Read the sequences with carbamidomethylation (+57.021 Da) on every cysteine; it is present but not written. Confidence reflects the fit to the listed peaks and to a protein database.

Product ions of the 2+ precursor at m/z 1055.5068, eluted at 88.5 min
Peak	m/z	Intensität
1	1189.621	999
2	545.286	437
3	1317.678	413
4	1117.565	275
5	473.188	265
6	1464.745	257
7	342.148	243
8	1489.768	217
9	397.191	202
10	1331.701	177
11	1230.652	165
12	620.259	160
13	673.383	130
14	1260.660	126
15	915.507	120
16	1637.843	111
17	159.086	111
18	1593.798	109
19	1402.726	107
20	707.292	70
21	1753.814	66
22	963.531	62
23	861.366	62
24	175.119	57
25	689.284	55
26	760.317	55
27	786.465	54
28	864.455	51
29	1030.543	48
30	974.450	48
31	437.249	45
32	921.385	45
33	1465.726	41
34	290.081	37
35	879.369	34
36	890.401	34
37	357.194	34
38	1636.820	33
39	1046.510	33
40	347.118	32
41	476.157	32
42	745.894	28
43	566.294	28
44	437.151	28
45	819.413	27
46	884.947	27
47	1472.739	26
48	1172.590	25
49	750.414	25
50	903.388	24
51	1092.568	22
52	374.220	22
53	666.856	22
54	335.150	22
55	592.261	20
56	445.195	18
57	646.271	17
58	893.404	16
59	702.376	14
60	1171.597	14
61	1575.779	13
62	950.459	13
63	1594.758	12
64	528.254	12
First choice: GLWCEFGAPEVNALEYVR - 99%
PTMs: only the fixed ones; Intensity explained: 42%; Bonds covered: 13 of 17; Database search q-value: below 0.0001; Protein: Protein kinase domain-containing protein (SMACR_02970, A0A8S9A330); Protein positions: 380-397; Taxon: Sordaria macrospora; Precursor neutral mass: 2108.999 Da; Stretches of unproven order: G1-W3, A13-L14, Y16-V17
Identified fragments: 175.119 = y1; 290.081 = int(CE); 347.118 = int(WC); 357.194 = b3; 437.151 = int(CEF); 437.249 = y3; 476.157 = int(WCE); 566.294 = y4; 646.271 = b5; 750.414 = y6; 864.455 = y7; 903.388 = b8-H2O; 921.385 = b8; 963.531 = y8; 1046.510 = p-H2O 2+; 1092.568 = y9; 1171.597 = y10-H2O; 1172.590 = y10-NH3; 1189.621 = y10; 1260.660 = y11; 1317.678 = y12; 1464.745 = y13; 1575.779 = y14-H2O; 1593.798 = y14; 1753.814 = y15

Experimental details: The sample comes from Sordaria macrospora. Conditions of this sample: strain: R19027 (wild type); genotype: wild type; genome: PRJNA391581; material: mycelium; time: 7 days; medium: BMM liquid medium; method: trypsin digestion, pH 8. The digestion used trypsin.